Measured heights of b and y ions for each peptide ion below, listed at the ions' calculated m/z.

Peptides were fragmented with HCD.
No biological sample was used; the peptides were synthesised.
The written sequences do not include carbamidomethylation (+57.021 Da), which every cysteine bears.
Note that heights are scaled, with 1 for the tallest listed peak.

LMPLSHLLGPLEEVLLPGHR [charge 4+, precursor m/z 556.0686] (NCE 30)
1. 175.12 (0.035) (y1)
2. 233.63 (0.168) (y4^2)
3. 245.13 (0.146) (b2)
4. 290.17 (0.039) (y5^2)
5. 369.20 (0.032) (y3)
6. 466.25 (1.000) (y4)
7. 579.34 (0.263) (y5)
8. 586.85 (0.031) (b11^2)
9. 630.36 (0.042) (y11^2)
10. 651.37 (0.030) (b12^2)
11. 658.87 (0.041) (y12^2)
12. 659.71 (0.106) (y18^3)
13. 692.42 (0.326) (y6)
14. 715.89 (0.044) (b13^2)
15. 791.49 (0.092) (y7)
16. 920.53 (0.067) (y8)
17. 1049.57 (0.029) (y9)

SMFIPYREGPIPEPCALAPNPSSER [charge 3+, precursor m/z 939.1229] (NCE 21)
1. 175.12 (0.016) (y1)
2. 219.08 (0.120) (b2)
3. 366.15 (0.635) (b3)
4. 393.69 (0.094) (y7^2)
5. 429.21 (0.034) (y8^2)
6. 479.23 (0.250) (b4)
7. 575.28 (0.055) (y5)
8. 576.29 (0.024) (b5)
9. 589.79 (0.052) (b10^2)
10. 601.29 (0.009) (y11^2)
11. 646.33 (0.064) (b11^2)
12. 649.81 (0.902) (y12^2)
13. 689.32 (0.015) (y6)
14. 694.86 (0.013) (b12^2)
15. 739.35 (0.084) (b6)
16. 759.38 (0.067) (b13^2)
17. 762.86 (1.000) (y14^2)
18. 786.37 (0.601) (y7)
19. 857.41 (0.266) (y8)
20. 867.93 (0.019) (y16^2)
21. 887.92 (0.022) (b15^2)
22. 895.45 (0.020) (b7)
23. 896.44 (0.026) (y17^2)
24. 923.44 (0.055) (b16^2)
25. 960.96 (0.013) (y18^2)
26. 970.50 (0.113) (y9)
27. 979.98 (0.088) (b17^2)
28. 1015.50 (0.145) (b18^2)
29. 1024.49 (0.027) (b8)
30. 1041.53 (0.061) (y10)
31. 1081.51 (0.021) (b9)
32. 1121.05 (0.032) (b20^2)
33. 1169.07 (0.766) (y21^2)
34. 1169.57 (0.933) (b21^2)
35. 1201.56 (0.020) (y11)
36. 1225.61 (0.069) (y22^2)
37. 1291.65 (0.561) (b11)
38. 1298.62 (0.178) (y12)
39. 1299.14 (0.043) (y23^2)
40. 1427.66 (0.016) (y13)
41. 1517.75 (0.177) (b13)
42. 1524.71 (0.071) (y14)

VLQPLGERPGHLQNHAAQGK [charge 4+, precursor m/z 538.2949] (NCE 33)
1. 147.11 (0.086) (y1)
2. 204.13 (0.134) (y2)
3. 213.16 (0.248) (b2)
4. 306.17 (0.019) (y6^2)
5. 332.19 (0.092) (y3)
6. 341.22 (0.082) (b3)
7. 403.23 (0.126) (y4)
8. 427.22 (0.017) (y8^2)
9. 474.27 (0.114) (y5)
10. 483.76 (0.050) (y9^2)
11. 533.94 (0.164) (y15^3)
12. 571.64 (0.116) (y16^3)
13. 603.99 (1.000) (y17^3)
14. 611.33 (0.060) (y6)
15. 629.33 (0.080) (y12^2)
16. 707.38 (0.063) (y13^2)
17. 725.37 (0.130) (y7)
18. 771.90 (0.021) (y14^2)
19. 800.41 (0.420) (y15^2)
20. 853.43 (0.065) (y8)
21. 856.95 (0.286) (y16^2)
22. 905.48 (0.179) (y17^2)
23. 966.51 (0.043) (y9)

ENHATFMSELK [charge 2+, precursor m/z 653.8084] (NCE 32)
1. 147.11 (0.793) (y1)
2. 244.09 (0.041) (b2)
3. 260.20 (0.943) (y2)
4. 381.15 (0.674) (b3)
5. 389.24 (0.035) (y3)
6. 452.19 (0.299) (b4)
7. 476.27 (0.238) (y4)
8. 532.27 (0.844) (y9^2)
9. 553.24 (0.091) (b5)
10. 589.29 (0.160) (y10^2)
11. 607.31 (0.254) (y5)
12. 700.30 (0.158) (b6)
13. 754.38 (0.298) (y6)
14. 831.35 (0.127) (b7)
15. 855.43 (0.873) (y7)
16. 918.38 (0.106) (b8)
17. 926.47 (1.000) (y8)
18. 1047.42 (0.203) (b9)
19. 1063.52 (0.168) (y9)

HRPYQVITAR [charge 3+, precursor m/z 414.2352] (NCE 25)
1. 147.59 (0.028) (b2^2)
2. 174.11 (0.009) (y3^2)
3. 175.12 (0.106) (y1)
4. 230.65 (0.050) (y4^2)
5. 246.16 (0.053) (y2)
6. 277.65 (0.044) (b4^2)
7. 280.18 (0.015) (y5^2)
8. 294.17 (0.120) (b2)
9. 341.67 (1.000) (b5^2)
10. 347.20 (0.523) (y3)
11. 391.21 (0.433) (b6^2)
12. 447.75 (0.057) (b7^2)
13. 460.29 (0.652) (y4)
14. 474.27 (0.065) (y8^2)
15. 498.27 (0.026) (b8^2)
16. 552.32 (0.195) (y9^2)
17. 554.28 (0.097) (b4)
18. 559.36 (0.411) (y5)
19. 682.34 (0.264) (b5)
20. 687.41 (0.075) (y6)
21. 781.41 (0.152) (b6)
22. 850.48 (0.018) (y7)
23. 894.49 (0.007) (b7)
24. 947.53 (0.020) (y8)

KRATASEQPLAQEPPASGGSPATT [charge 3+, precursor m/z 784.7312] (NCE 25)
1. 120.07 (0.127) (y1)
2. 221.11 (0.306) (y2)
3. 372.70 (0.012) (b7^2)
4. 389.20 (0.375) (y4)
5. 436.73 (0.137) (b8^2)
6. 476.24 (0.016) (y5)
7. 485.26 (0.051) (b9^2)
8. 541.80 (0.137) (b10^2)
9. 577.32 (0.195) (b11^2)
10. 641.35 (0.192) (b12^2)
11. 677.31 (0.016) (y8)
12. 705.87 (0.703) (b13^2)
13. 744.40 (0.034) (b7)
14. 754.40 (0.085) (b14^2)
15. 838.44 (0.121) (b16^2)
16. 872.46 (0.136) (b8)
17. 881.96 (0.105) (b17^2)
18. 910.47 (0.054) (b18^2)
19. 938.98 (0.139) (b19^2)
20. 942.45 (0.130) (y11)
21. 982.50 (1.000) (b20^2)
22. 1066.54 (0.645) (b22^2)
23. 1071.50 (0.018) (y12)
24. 1082.60 (0.032) (b10)
25. 1117.06 (0.137) (b23^2)
26. 1153.63 (0.045) (b11)
27. 1281.69 (0.028) (b12)
28. 1410.73 (0.073) (b13)

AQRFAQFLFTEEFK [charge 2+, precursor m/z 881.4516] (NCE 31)
1. 147.11 (0.580) (y1)
2. 294.18 (1.000) (y2)
3. 423.22 (0.148) (y3)
4. 481.76 (0.174) (b8^2)
5. 552.27 (0.141) (y4)
6. 605.82 (0.138) (b10^2)
7. 653.31 (0.432) (y5)
8. 702.37 (0.184) (b6)
9. 800.38 (0.423) (y6)
10. 849.44 (0.437) (b7)
11. 962.52 (0.698) (b8)
12. 1109.59 (0.636) (b9)
13. 1210.64 (0.175) (b10)
14. 1339.68 (0.368) (b11)
15. 1468.72 (0.759) (b12)

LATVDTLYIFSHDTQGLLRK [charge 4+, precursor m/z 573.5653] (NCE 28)
1. 147.11 (0.021) (y1)
2. 185.13 (0.545) (b2)
3. 286.18 (0.126) (b3)
4. 293.71 (0.022) (y5^2)
5. 303.21 (0.018) (y2)
6. 356.54 (0.015) (y9^3)
7. 385.55 (0.022) (y10^3)
8. 408.26 (0.025) (y7^2)
9. 416.30 (0.042) (y3)
10. 434.57 (0.064) (y11^3)
11. 472.26 (0.111) (y12^3)
12. 500.27 (0.024) (b5)
13. 526.62 (0.127) (y13^3)
14. 534.30 (0.117) (y9^2)
15. 564.31 (0.084) (y14^3)
16. 577.82 (0.237) (y10^2)
17. 586.40 (0.090) (y5)
18. 598.00 (0.070) (y15^3)
19. 601.32 (0.070) (b6)
20. 636.34 (0.285) (y16^3)
21. 651.35 (0.880) (y11^2)
22. 669.36 (0.200) (y17^3)
23. 703.04 (0.363) (y18^3)
24. 707.89 (0.684) (y12^2)
25. 714.40 (0.058) (b7)
26. 726.72 (0.133) (y19^3)
27. 789.43 (1.000) (y13^2)
28. 815.51 (0.046) (y7)
29. 845.97 (0.274) (y14^2)
30. 877.47 (0.039) (b8)
31. 896.49 (0.236) (y15^2)
32. 930.54 (0.041) (y8)
33. 954.00 (0.997) (y16^2)
34. 1003.54 (0.133) (y17^2)
35. 1154.63 (0.020) (y10)
36. 1301.70 (0.025) (y11)

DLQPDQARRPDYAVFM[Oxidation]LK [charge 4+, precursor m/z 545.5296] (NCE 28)
1. 147.11 (0.018) (y1)
2. 229.12 (0.109) (b2)
3. 260.20 (0.013) (y2)
4. 357.18 (0.029) (b3)
5. 407.23 (0.003) (y3)
6. 494.93 (0.003) (y12^3)
7. 537.62 (0.048) (y13^3)
8. 554.30 (0.019) (y4)
9. 575.96 (0.012) (y14^3)
10. 608.31 (1.000) (y15^3)
11. 628.33 (0.006) (y10^2)
12. 651.00 (0.567) (y16^3)
13. 653.37 (0.007) (y5)
14. 688.69 (0.005) (y17^3)
15. 763.87 (0.003) (b13^2)
16. 805.93 (0.005) (y13^2)
17. 863.44 (0.003) (y14^2)
18. 887.47 (0.024) (y7)